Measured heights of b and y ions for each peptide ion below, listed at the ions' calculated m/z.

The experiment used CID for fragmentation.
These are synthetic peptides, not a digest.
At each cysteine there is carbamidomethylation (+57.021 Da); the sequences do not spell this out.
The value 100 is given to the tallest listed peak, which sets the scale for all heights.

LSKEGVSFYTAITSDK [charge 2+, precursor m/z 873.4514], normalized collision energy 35
m/z:262.140, ab:1, assignment:y2
m/z:329.218, ab:3, assignment:b3
m/z:349.172, ab:5, assignment:y3
m/z:449.729, ab:1, assignment:y8++
m/z:450.219, ab:18, assignment:y4
m/z:458.261, ab:15, assignment:b4
m/z:506.261, ab:1, assignment:b9++
m/z:515.282, ab:4, assignment:b5
m/z:523.264, ab:1, assignment:y9++
m/z:563.304, ab:9, assignment:y5
m/z:592.303, ab:1, assignment:b11++
m/z:614.351, ab:29, assignment:b6
m/z:616.314, ab:1, assignment:y11++
m/z:634.341, ab:10, assignment:y6
m/z:644.825, ab:1, assignment:y12++
m/z:699.369, ab:1, assignment:b13++
m/z:701.383, ab:8, assignment:b7
m/z:709.346, ab:3, assignment:y13++
m/z:735.388, ab:18, assignment:y7
m/z:773.393, ab:64, assignment:y14++
m/z:800.399, ab:8, assignment:b15++
m/z:816.909, ab:13, assignment:y15++
m/z:848.451, ab:11, assignment:b8
m/z:898.452, ab:25, assignment:y8
m/z:1011.515, ab:9, assignment:b9
m/z:1045.520, ab:25, assignment:y9
m/z:1112.562, ab:4, assignment:b10
m/z:1132.552, ab:100, assignment:y10
m/z:1183.599, ab:7, assignment:b11
m/z:1231.620, ab:12, assignment:y11
m/z:1288.642, ab:47, assignment:y12
m/z:1296.683, ab:16, assignment:b12
m/z:1397.731, ab:4, assignment:b13
m/z:1417.685, ab:33, assignment:y13
m/z:1484.763, ab:2, assignment:b14
m/z:1545.780, ab:1, assignment:y14
m/z:1599.790, ab:6, assignment:b15
m/z:1632.812, ab:1, assignment:y15

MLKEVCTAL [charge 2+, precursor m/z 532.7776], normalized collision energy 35
m/z:203.139, ab:7, assignment:y2
m/z:245.132, ab:12, assignment:b2
m/z:301.173, ab:1, assignment:b5++
m/z:304.187, ab:7, assignment:y3
m/z:373.227, ab:7, assignment:b3
m/z:381.188, ab:2, assignment:b6++
m/z:410.715, ab:1, assignment:y7++
m/z:431.712, ab:11, assignment:b7++
m/z:464.217, ab:46, assignment:y4
m/z:467.230, ab:100, assignment:b8++
m/z:467.257, ab:100, assignment:y8++
m/z:502.269, ab:6, assignment:b4
m/z:563.286, ab:3, assignment:y5
m/z:601.338, ab:49, assignment:b5
m/z:692.328, ab:7, assignment:y6
m/z:761.368, ab:19, assignment:b6
m/z:820.423, ab:43, assignment:y7
m/z:862.416, ab:19, assignment:b7
m/z:933.453, ab:31, assignment:b8
m/z:933.507, ab:31, assignment:y8

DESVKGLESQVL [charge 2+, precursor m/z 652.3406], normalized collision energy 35
m/z:231.170, ab:4, assignment:y2
m/z:245.077, ab:2, assignment:b2
m/z:332.109, ab:1, assignment:b3
m/z:359.229, ab:1, assignment:y3
m/z:365.193, ab:1, assignment:b7++
m/z:429.714, ab:2, assignment:b8++
m/z:431.177, ab:4, assignment:b4
m/z:437.256, ab:1, assignment:y8++
m/z:446.261, ab:7, assignment:y4
m/z:473.230, ab:1, assignment:b9++
m/z:486.790, ab:1, assignment:y9++
m/z:530.306, ab:4, assignment:y10++
m/z:537.259, ab:22, assignment:b10++
m/z:559.272, ab:6, assignment:b5
m/z:575.304, ab:5, assignment:y5
m/z:586.793, ab:100, assignment:b11++
m/z:594.827, ab:6, assignment:y11++
m/z:616.294, ab:1, assignment:b6
m/z:688.388, ab:1, assignment:y6
m/z:729.378, ab:12, assignment:b7
m/z:745.409, ab:7, assignment:y7
m/z:858.420, ab:19, assignment:b8
m/z:873.504, ab:7, assignment:y8
m/z:945.452, ab:5, assignment:b9
m/z:972.572, ab:2, assignment:y9
m/z:1059.604, ab:4, assignment:y10
m/z:1073.511, ab:28, assignment:b10
m/z:1172.579, ab:3, assignment:b11

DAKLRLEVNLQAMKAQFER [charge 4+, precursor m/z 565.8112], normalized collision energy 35
m/z:158.087, ab:1, assignment:b3++
m/z:175.119, ab:2, assignment:y1
m/z:187.071, ab:1, assignment:b2
m/z:195.455, ab:1, assignment:b5+++
m/z:226.119, ab:1, assignment:y3++
m/z:233.150, ab:1, assignment:b6+++
m/z:260.145, ab:1, assignment:y6+++
m/z:276.164, ab:1, assignment:b7+++
m/z:290.148, ab:1, assignment:y4++
m/z:304.162, ab:1, assignment:y2
m/z:315.166, ab:1, assignment:b3
m/z:325.666, ab:1, assignment:y5++
m/z:327.504, ab:1, assignment:y8+++
m/z:349.221, ab:1, assignment:b6++
m/z:370.190, ab:2, assignment:y9+++
m/z:407.885, ab:1, assignment:y10+++
m/z:413.743, ab:2, assignment:b7++
m/z:427.582, ab:2, assignment:b11+++
m/z:428.250, ab:2, assignment:b4
m/z:451.230, ab:8, assignment:y3
m/z:451.261, ab:8, assignment:b12+++
m/z:463.277, ab:5, assignment:b8++
m/z:520.298, ab:35, assignment:b9++
m/z:521.936, ab:1, assignment:y13+++
m/z:537.640, ab:100, assignment:b14+++
m/z:554.782, ab:7, assignment:y9++
m/z:561.319, ab:1, assignment:b15+++
m/z:576.840, ab:6, assignment:b10++
m/z:579.289, ab:10, assignment:y4
m/z:584.352, ab:2, assignment:b5
m/z:604.005, ab:2, assignment:b16+++
m/z:611.324, ab:8, assignment:y10++
m/z:611.665, ab:8, assignment:y15+++
m/z:640.870, ab:7, assignment:b11++
m/z:649.359, ab:59, assignment:y16+++
m/z:650.326, ab:58, assignment:y5
m/z:668.346, ab:14, assignment:y11++
m/z:676.388, ab:9, assignment:b12++
m/z:696.042, ab:2, assignment:b18+++
m/z:697.436, ab:2, assignment:b6
m/z:715.737, ab:5, assignment:y18+++
m/z:717.880, ab:9, assignment:y12++
m/z:741.909, ab:4, assignment:b13++
m/z:778.421, ab:11, assignment:y6
m/z:782.401, ab:2, assignment:y13++
m/z:805.956, ab:2, assignment:b14++
m/z:826.478, ab:2, assignment:b7
m/z:838.943, ab:2, assignment:y14++
m/z:841.475, ab:1, assignment:b15++
m/z:905.504, ab:1, assignment:b16++
m/z:909.461, ab:4, assignment:y7
m/z:925.547, ab:3, assignment:b8
m/z:973.536, ab:1, assignment:y16++
m/z:979.038, ab:1, assignment:b17++
m/z:980.498, ab:4, assignment:y8
m/z:1037.583, ab:1, assignment:y17++
m/z:1039.589, ab:2, assignment:b9
m/z:1043.559, ab:1, assignment:b18++
m/z:1108.557, ab:1, assignment:y9
m/z:1152.674, ab:1, assignment:b10
m/z:1221.641, ab:1, assignment:y10
m/z:1280.732, ab:1, assignment:b11
m/z:1335.684, ab:1, assignment:y11
m/z:1351.769, ab:1, assignment:b12
m/z:1482.810, ab:1, assignment:b13

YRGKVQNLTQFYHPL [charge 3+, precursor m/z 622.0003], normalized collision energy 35
m/z:189.100, ab:1, assignment:b3++
m/z:229.155, ab:19, assignment:y2
m/z:253.148, ab:1, assignment:b4++
m/z:265.142, ab:1, assignment:y4++
m/z:320.172, ab:2, assignment:b2
m/z:366.214, ab:5, assignment:y3
m/z:366.711, ab:5, assignment:b6++
m/z:377.193, ab:2, assignment:b3
m/z:423.733, ab:3, assignment:b7++
m/z:453.229, ab:3, assignment:y7++
m/z:480.275, ab:9, assignment:b8++
m/z:505.288, ab:9, assignment:b4
m/z:529.277, ab:9, assignment:y4
m/z:530.799, ab:10, assignment:b9++
m/z:594.828, ab:35, assignment:b10++
m/z:604.357, ab:75, assignment:b5
m/z:668.362, ab:5, assignment:b11++
m/z:676.345, ab:10, assignment:y5
m/z:680.356, ab:3, assignment:y11++
m/z:732.415, ab:8, assignment:b6
m/z:744.404, ab:10, assignment:y12++
m/z:749.894, ab:13, assignment:b12++
m/z:772.915, ab:8, assignment:y13++
m/z:804.404, ab:27, assignment:y6
m/z:818.423, ab:100, assignment:b13++
m/z:846.458, ab:1, assignment:b7
m/z:866.950, ab:16, assignment:b14++
m/z:905.452, ab:11, assignment:y7
m/z:959.542, ab:1, assignment:b8
m/z:1018.536, ab:5, assignment:y8
m/z:1060.590, ab:1, assignment:b9
m/z:1132.579, ab:1, assignment:y9
m/z:1188.648, ab:1, assignment:b10
m/z:1260.637, ab:1, assignment:y10
m/z:1335.717, ab:1, assignment:b11
m/z:1498.780, ab:1, assignment:b12

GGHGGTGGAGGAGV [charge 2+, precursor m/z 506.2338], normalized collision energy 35
m/z:175.108, ab:19, assignment:y2
m/z:246.145, ab:10, assignment:y3
m/z:252.109, ab:3, assignment:b3
m/z:291.125, ab:1, assignment:b8++
m/z:303.166, ab:9, assignment:y4
m/z:309.131, ab:3, assignment:b4
m/z:355.154, ab:1, assignment:b10++
m/z:360.188, ab:22, assignment:y5
m/z:366.152, ab:4, assignment:b5
m/z:419.184, ab:59, assignment:b12++
m/z:431.225, ab:7, assignment:y6
m/z:447.694, ab:74, assignment:b13++
m/z:449.212, ab:7, assignment:y12++
m/z:467.200, ab:17, assignment:b6
m/z:488.246, ab:100, assignment:y7
m/z:524.221, ab:15, assignment:b7
m/z:545.268, ab:11, assignment:y8
m/z:581.243, ab:10, assignment:b8
m/z:646.315, ab:2, assignment:y9
m/z:652.280, ab:44, assignment:b9
m/z:703.337, ab:2, assignment:y10
m/z:709.301, ab:21, assignment:b10
m/z:760.358, ab:5, assignment:y11
m/z:766.323, ab:26, assignment:b11
m/z:837.360, ab:84, assignment:b12
m/z:894.381, ab:16, assignment:b13
m/z:897.417, ab:1, assignment:y12

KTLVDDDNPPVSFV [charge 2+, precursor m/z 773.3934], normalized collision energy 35
m/z:230.150, ab:1, assignment:b2
m/z:265.155, ab:10, assignment:y2
m/z:343.234, ab:2, assignment:b3
m/z:352.187, ab:13, assignment:y3
m/z:394.195, ab:1, assignment:b7++
m/z:442.302, ab:11, assignment:b4
m/z:451.217, ab:1, assignment:b8++
m/z:451.255, ab:1, assignment:y4
m/z:499.743, ab:3, assignment:b9++
m/z:548.269, ab:18, assignment:b10++
m/z:548.308, ab:18, assignment:y5
m/z:557.329, ab:12, assignment:b5
m/z:597.804, ab:11, assignment:b11++
m/z:641.320, ab:17, assignment:b12++
m/z:645.361, ab:100, assignment:y6
m/z:672.356, ab:7, assignment:b6
m/z:714.854, ab:53, assignment:b13++
m/z:759.404, ab:9, assignment:y7
m/z:787.383, ab:11, assignment:b7
m/z:874.430, ab:4, assignment:y8
m/z:901.426, ab:97, assignment:b8
m/z:989.457, ab:5, assignment:y9
m/z:998.479, ab:20, assignment:b9
m/z:1095.532, ab:3, assignment:b10
m/z:1104.484, ab:10, assignment:y10
m/z:1194.600, ab:85, assignment:b11
m/z:1203.553, ab:4, assignment:y11
m/z:1281.632, ab:32, assignment:b12
m/z:1316.637, ab:2, assignment:y12
m/z:1417.685, ab:1, assignment:y13
m/z:1428.701, ab:1, assignment:b13

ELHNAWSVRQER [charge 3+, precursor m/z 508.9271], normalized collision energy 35
m/z:175.119, ab:17, assignment:y1
m/z:190.600, ab:1, assignment:b3++
m/z:243.134, ab:4, assignment:b2
m/z:283.140, ab:1, assignment:b5++
m/z:294.664, ab:1, assignment:y4++
m/z:304.162, ab:1, assignment:y2
m/z:344.198, ab:3, assignment:y5++
m/z:376.180, ab:1, assignment:b6++
m/z:380.193, ab:9, assignment:b3
m/z:387.714, ab:8, assignment:y6++
m/z:432.220, ab:5, assignment:y3
m/z:469.230, ab:7, assignment:b8++
m/z:480.754, ab:27, assignment:y7++
m/z:494.236, ab:11, assignment:b4
m/z:516.273, ab:27, assignment:y8++
m/z:547.281, ab:8, assignment:b9++
m/z:565.273, ab:6, assignment:b5
m/z:573.294, ab:100, assignment:y9++
m/z:588.321, ab:1, assignment:y4
m/z:611.310, ab:3, assignment:b10++
m/z:641.824, ab:51, assignment:y10++
m/z:675.831, ab:24, assignment:b11++
m/z:687.390, ab:3, assignment:y5
m/z:698.366, ab:3, assignment:y11++
m/z:751.352, ab:1, assignment:b6
m/z:774.422, ab:4, assignment:y6
m/z:838.384, ab:3, assignment:b7
m/z:960.501, ab:1, assignment:y7
m/z:1031.538, ab:1, assignment:y8
m/z:1093.554, ab:1, assignment:b9

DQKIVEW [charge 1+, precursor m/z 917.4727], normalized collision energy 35
m/z:334.140, ab:2, assignment:y2
m/z:372.188, ab:11, assignment:b3
m/z:433.208, ab:1, assignment:y3
m/z:485.272, ab:56, assignment:b4
m/z:546.292, ab:3, assignment:y4
m/z:584.340, ab:77, assignment:b5
m/z:674.387, ab:18, assignment:y5
m/z:713.383, ab:100, assignment:b6
m/z:802.446, ab:80, assignment:y6

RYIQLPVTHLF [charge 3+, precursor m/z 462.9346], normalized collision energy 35
m/z:166.086, ab:18, assignment:y1
m/z:208.618, ab:1, assignment:y3++
m/z:217.132, ab:1, assignment:b3++
m/z:279.170, ab:2, assignment:y2
m/z:281.161, ab:1, assignment:b4++
m/z:337.703, ab:1, assignment:b5++
m/z:357.203, ab:4, assignment:y6++
m/z:386.229, ab:1, assignment:b6++
m/z:413.745, ab:1, assignment:y7++
m/z:433.256, ab:1, assignment:b3
m/z:435.763, ab:1, assignment:b7++
m/z:486.287, ab:1, assignment:b8++
m/z:517.277, ab:1, assignment:y4
m/z:554.817, ab:9, assignment:b9++
m/z:561.314, ab:2, assignment:b4
m/z:611.359, ab:100, assignment:b10++
m/z:615.848, ab:1, assignment:y10++
m/z:616.345, ab:1, assignment:y5
m/z:674.398, ab:1, assignment:b5
m/z:713.398, ab:2, assignment:y6
m/z:771.451, ab:1, assignment:b6
m/z:826.482, ab:1, assignment:y7
m/z:1221.710, ab:1, assignment:b10

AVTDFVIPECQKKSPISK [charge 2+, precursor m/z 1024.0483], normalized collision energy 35
m/z:347.229, ab:1, assignment:y3
m/z:387.187, ab:2, assignment:b4
m/z:444.282, ab:4, assignment:y4
m/z:531.314, ab:6, assignment:y5
m/z:534.256, ab:8, assignment:b5
m/z:538.300, ab:1, assignment:y9++
m/z:633.324, ab:14, assignment:b6
m/z:651.348, ab:6, assignment:y11++
m/z:659.409, ab:4, assignment:y6
m/z:707.890, ab:5, assignment:y12++
m/z:746.408, ab:8, assignment:b7
m/z:757.424, ab:2, assignment:y13++
m/z:787.504, ab:2, assignment:y7
m/z:802.411, ab:1, assignment:b14++
m/z:830.958, ab:20, assignment:y14++
m/z:843.461, ab:1, assignment:b8
m/z:888.472, ab:3, assignment:y15++
m/z:907.479, ab:3, assignment:b16++
m/z:915.562, ab:1, assignment:y8
m/z:938.995, ab:7, assignment:y16++
m/z:950.995, ab:4, assignment:b17++
m/z:972.504, ab:1, assignment:b9
m/z:988.530, ab:2, assignment:y17++
m/z:1075.593, ab:5, assignment:y9
m/z:1132.534, ab:1, assignment:b10
m/z:1204.635, ab:2, assignment:y10
m/z:1260.593, ab:1, assignment:b11
m/z:1301.688, ab:100, assignment:y11
m/z:1388.688, ab:1, assignment:b12
m/z:1414.772, ab:17, assignment:y12
m/z:1513.841, ab:4, assignment:y13
m/z:1516.783, ab:5, assignment:b13
m/z:1603.815, ab:4, assignment:b14
m/z:1660.909, ab:1, assignment:y14
m/z:1775.936, ab:1, assignment:y15
m/z:1813.952, ab:1, assignment:b16
m/z:1876.984, ab:1, assignment:y16
m/z:1900.984, ab:1, assignment:b17